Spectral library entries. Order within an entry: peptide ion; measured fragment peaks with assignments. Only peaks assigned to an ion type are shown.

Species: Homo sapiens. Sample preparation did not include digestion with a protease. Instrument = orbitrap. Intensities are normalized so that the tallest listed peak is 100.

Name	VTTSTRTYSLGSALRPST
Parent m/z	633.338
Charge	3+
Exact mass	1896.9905
1697.885;100.00 "y16"
1798.931;43.55 "y17"
788.426;26.81 "y8"
1596.840;22.74 "y15"
1679.874;12.41 "y16-H2O"
173.129;10.45 "a2"
731.407;8.75 "y7"
573.337;8.71 "y5"
201.124;8.48 "b2"
997.489;8.45 "b9"
1780.920;7.90 "y17-H2O"
644.372;7.12 "y6"
979.481;3.36 "b9-H2O"
1509.803;3.05 "y14"
910.465;2.92 "b8"
988.548;2.90 "y10"
460.252;2.90 "y4"
901.506;2.77 "y9"
136.076;2.76 "immonium Y"
304.150;2.36 "y3"
1167.601;2.31 "b11"
797.931;1.61 "b15^2+"
284.160;1.42 "b3-H2O"
183.113;1.39 "b2-H2O"
1110.576;1.10 "b10"
ID confidence: 0.99

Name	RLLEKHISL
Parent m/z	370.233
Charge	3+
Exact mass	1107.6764
759.463;100.00 "b6-H2O"
86.097;91.16 "immonium L/I"
977.591;29.47 "b8"
777.476;27.37 "b6"
132.102;25.54 "y1"
862.565;24.95 "a7"
890.561;19.21 "b7"
110.072;18.82 "immonium H"
949.597;15.99 "a8"
219.135;15.31 "y2"
640.417;14.27 "b5"
270.193;14.23 "b2"
749.479;12.72 "a6"
959.578;11.28 "b8-H2O"
512.321;10.72 "b4"
383.277;9.33 "b3"
102.056;5.49 "immonium E"
201.124;5.48 "y2-H2O"
251.152;4.11 "int HI"
223.157;4.09 "int HI-CO"
355.281;2.98 "a3"
242.197;2.26 "a2"
84.045;2.08 "immonium E-H2O"
338.181;1.44 "int HIS"
484.328;1.43 "a4"
469.280;1.26 "y4"
597.371;1.22 "y5"
436.780;1.18 "b7-H2O^2+"
84.082;1.12 "immonium K-NH3"
379.243;1.03 "int KHI"
ID confidence: 0.99

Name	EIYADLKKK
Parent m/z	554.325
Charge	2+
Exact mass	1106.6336
865.520;100.00 "y7"
215.139;69.24 "a2"
136.076;40.92 "immonium Y"
702.453;31.79 "y6"
129.103;31.40 "y1-H2O"
243.134;17.82 "b2"
631.415;17.68 "y5"
350.135;15.45 "int YAD"
86.097;13.16 "immonium L/I"
516.388;12.42 "y4"
84.082;12.39 "immonium K-NH3"
147.113;11.93 "y1"
388.186;10.75 "b3-H2O"
847.509;9.71 "y7-H2O"
275.209;8.09 "y2"
225.123;6.43 "b2-H2O"
257.197;5.67 "y2-H2O"
403.304;5.65 "y3"
102.056;4.47 "a1"
242.186;4.16 "int LK"
84.045;4.09 "immonium E-H2O"
463.223;3.88 "int IYAD"
207.113;3.75 "int YA-CO"
574.250;3.65 "b5-H2O"
961.526;3.51 "b8"
235.108;2.97 "int YA"
459.223;2.80 "b4-H2O"
351.728;2.48 "y6^2+"
370.281;2.32 "int LKK"
684.438;2.24 "y6-H2O"
489.802;2.05 "y8^2+"
485.310;1.63 "int DLKK"
ID confidence: 0.99

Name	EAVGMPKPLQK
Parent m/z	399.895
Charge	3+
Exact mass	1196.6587
710.456;100.00 "y6"
485.309;39.58 "y4"
898.510;33.84 "y8"
129.102;33.74 "y1-H2O"
161.075;14.97 "int GM-CO"
226.155;14.22 "int PK"
104.053;13.26 "immonium M"
84.044;8.46 "immonium E-H2O"
84.082;8.22 "immonium K-NH3"
183.076;7.81 "b2-H2O"
997.590;7.20 "y9"
147.113;6.85 "y1"
189.069;6.45 "int GM"
86.097;5.90 "immonium L/I"
564.352;5.47 "int PKPLQ"
102.055;4.86 "a1"
173.092;4.69 "a2"
282.145;4.63 "b3-H2O"
183.149;4.56 "int PL-CO"
339.206;4.22 "int PLQ"
613.405;4.20 "y5"
339.165;3.93 "b4-H2O"
258.144;3.86 "y2-NH3"
211.144;3.31 "int PL"
421.252;2.93 "y7^2+"
157.097;2.45 "int VG"
275.172;2.45 "y2"
257.160;2.38 "y2-H2O"
101.071;2.12 "immonium Q"
228.134;1.63 "int AVG"
ID confidence: 0.99

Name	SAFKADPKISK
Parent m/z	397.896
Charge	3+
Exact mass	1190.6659
129.103;100.00 "y1-H2O"
572.375;95.65 "y5"
620.304;39.16 "b6"
86.097;31.23 "immonium L/I"
84.081;26.98 "immonium K-NH3"
554.367;26.83 "y5-H2O"
475.324;16.74 "y4"
347.230;16.38 "y3"
120.081;15.78 "immonium F"
234.145;14.38 "y2"
462.236;10.80 "int FKAD"
315.166;10.42 "int KAD"
276.171;10.33 "int FK"
226.155;9.78 "int PK"
147.113;7.90 "y1"
130.087;5.49 "y1-NH3"
487.268;4.87 "b5-H2O"
159.077;4.14 "b2"
457.312;3.89 "y4-H2O"
505.278;3.84 "b5"
339.239;3.79 "int PKI"
216.134;3.67 "y2-H2O"
242.185;3.26 "int KI"
758.442;2.74 "y7"
101.108;2.72 "immonium K"
426.273;2.28 "int PKIS"
306.145;1.29 "b3"
ID confidence: 0.99

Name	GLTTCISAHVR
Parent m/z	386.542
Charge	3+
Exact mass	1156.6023
86.097;100.00 "immonium L/I"
569.317;75.93 "y5"
682.402;53.66 "y6"
187.144;16.53 "int LT-CO"
482.284;13.20 "y4"
411.247;12.51 "y3"
175.122;10.51 "y1"
215.140;7.74 "int LT"
274.187;5.65 "y2"
143.118;5.12 "a2"
203.103;4.73 "int TT"
373.208;4.62 "b4"
110.072;4.24 "immonium H"
175.107;4.00 "int TT-CO"
185.093;3.87 "int TT-H2O"
112.087;3.07 "immonium R-NH3"
206.127;2.73 "y3^2+"
552.290;2.63 "y5-NH3"
197.129;2.37 "int LT-H2O"
341.703;2.29 "y6^2+"
394.221;2.08 "y3-NH3"
296.137;1.53 "int SAH"
ID confidence: 0.99